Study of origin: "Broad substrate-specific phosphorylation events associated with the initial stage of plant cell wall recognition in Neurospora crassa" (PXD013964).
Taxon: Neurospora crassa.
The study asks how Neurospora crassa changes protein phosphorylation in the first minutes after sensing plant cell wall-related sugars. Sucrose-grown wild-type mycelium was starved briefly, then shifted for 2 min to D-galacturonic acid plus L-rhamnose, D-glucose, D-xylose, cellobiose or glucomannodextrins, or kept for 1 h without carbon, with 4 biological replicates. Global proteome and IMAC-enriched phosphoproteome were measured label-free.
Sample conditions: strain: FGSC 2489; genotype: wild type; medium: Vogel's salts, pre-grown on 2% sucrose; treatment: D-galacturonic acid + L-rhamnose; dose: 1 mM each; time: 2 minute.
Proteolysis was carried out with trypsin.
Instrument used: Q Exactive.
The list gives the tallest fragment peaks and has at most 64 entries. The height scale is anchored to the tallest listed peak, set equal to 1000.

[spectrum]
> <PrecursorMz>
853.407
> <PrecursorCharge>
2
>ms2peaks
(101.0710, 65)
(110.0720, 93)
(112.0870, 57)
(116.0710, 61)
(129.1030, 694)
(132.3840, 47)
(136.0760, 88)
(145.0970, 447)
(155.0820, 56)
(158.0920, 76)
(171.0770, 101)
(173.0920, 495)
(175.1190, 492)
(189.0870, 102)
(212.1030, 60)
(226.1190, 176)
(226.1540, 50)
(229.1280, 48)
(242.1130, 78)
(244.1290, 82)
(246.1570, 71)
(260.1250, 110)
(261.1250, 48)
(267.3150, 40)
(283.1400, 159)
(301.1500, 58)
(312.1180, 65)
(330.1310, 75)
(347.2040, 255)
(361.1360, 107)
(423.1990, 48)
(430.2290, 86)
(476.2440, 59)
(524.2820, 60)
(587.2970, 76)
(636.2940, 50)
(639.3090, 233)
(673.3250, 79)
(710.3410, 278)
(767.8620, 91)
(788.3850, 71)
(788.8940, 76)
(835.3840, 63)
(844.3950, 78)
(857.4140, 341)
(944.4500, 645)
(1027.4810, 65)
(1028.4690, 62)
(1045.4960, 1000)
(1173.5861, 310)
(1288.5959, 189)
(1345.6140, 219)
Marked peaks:
1045.50 → y9
944.45 → y8
173.09 → b2
175.12 → y1
145.10 → a2
857.41 → y7
1173.59 → y10
710.34 → y6
347.20 → y3
639.31 → y5
1345.61 → y12
1288.60 → y11
260.13 → b3
361.14 → STGD internal
189.09 → ST internal
171.08 → ST-H2O internal
136.08 → immonium Y
244.13 → DK internal
673.33 → y12++
242.11 → b3-H2O
844.40 → parent-H2O++
158.09 → y1-NH3
587.30 → y10++
246.16 → y2
1027.48 → y9-H2O
1028.47 → y9-NH3
476.24 → y4
301.15 → GDK internal
112.09 → immonium R-NH3
155.08 → b2-H2O
636.29 → y11-NH3++
229.13 → y2-NH3
Candidates, best first:
1) TASTGDKTSFAYETAR | 0.99
PTMs: none
Calculated monoisotopic mass: 1704.7955 Da
Explained intensity: 75%
Bonds covered: 14 of 15
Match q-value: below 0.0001
Protein match: Sugar phosphate phosphatase (NCU07814, Q7S042)
Precursor neutral mass: 1704.799 Da
Order not fixed by the main ion series: T1-A2